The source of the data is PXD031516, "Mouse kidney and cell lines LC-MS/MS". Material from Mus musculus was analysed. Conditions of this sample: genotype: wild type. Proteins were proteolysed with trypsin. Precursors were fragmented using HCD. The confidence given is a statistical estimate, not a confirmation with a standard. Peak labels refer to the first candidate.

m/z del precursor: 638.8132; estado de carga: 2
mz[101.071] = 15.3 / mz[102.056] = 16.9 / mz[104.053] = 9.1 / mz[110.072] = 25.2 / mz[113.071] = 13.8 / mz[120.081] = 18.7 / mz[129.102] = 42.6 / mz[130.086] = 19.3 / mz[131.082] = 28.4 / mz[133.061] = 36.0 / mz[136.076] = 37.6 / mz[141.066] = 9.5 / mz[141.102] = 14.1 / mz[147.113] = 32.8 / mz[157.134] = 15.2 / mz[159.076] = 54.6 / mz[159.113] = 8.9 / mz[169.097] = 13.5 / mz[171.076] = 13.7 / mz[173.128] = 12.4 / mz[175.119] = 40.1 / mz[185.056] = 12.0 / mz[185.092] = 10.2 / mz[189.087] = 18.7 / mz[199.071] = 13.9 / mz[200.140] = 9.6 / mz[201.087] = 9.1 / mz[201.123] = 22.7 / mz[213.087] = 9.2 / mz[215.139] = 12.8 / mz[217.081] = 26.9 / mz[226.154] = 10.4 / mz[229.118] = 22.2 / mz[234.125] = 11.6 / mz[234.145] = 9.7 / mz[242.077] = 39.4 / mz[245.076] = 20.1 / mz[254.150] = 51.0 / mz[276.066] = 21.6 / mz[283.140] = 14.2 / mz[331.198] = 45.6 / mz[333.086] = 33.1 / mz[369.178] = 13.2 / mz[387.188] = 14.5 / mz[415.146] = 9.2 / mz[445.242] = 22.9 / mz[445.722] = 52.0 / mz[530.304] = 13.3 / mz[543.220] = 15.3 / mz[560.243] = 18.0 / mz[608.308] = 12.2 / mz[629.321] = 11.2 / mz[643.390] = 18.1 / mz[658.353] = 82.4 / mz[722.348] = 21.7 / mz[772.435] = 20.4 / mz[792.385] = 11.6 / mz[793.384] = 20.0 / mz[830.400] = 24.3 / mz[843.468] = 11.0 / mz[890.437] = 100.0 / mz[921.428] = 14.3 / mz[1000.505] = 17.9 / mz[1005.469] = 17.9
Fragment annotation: 129.102 (y1-18), 130.086 (y1-17), 131.082 (a2), 136.076 (immonium Y), 141.066 (b2-18), 147.113 (y1), 159.076 (b2), 234.145 (y2), 254.150 (b3-18), 283.140 (int(PAN)), 331.198 (y3), 369.178 (b4-18), 387.188 (b4), 445.242 (y4), 445.722 (y8(2+)), 560.243 (int(PANYN)), 608.308 (y5), 722.348 (y6), 793.384 (y7), 890.437 (y8), 1005.469 (y9)
Candidate: GTLDPANYNPSK (firm)
Modifications: none; Calculated monoisotopic mass: 1275.6095 Da; Precursor error: +1.8 ppm; Matched intensity: 44%; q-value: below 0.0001; Protein: DNA ligase 1 (Lig1, P37913); Species: Mus musculus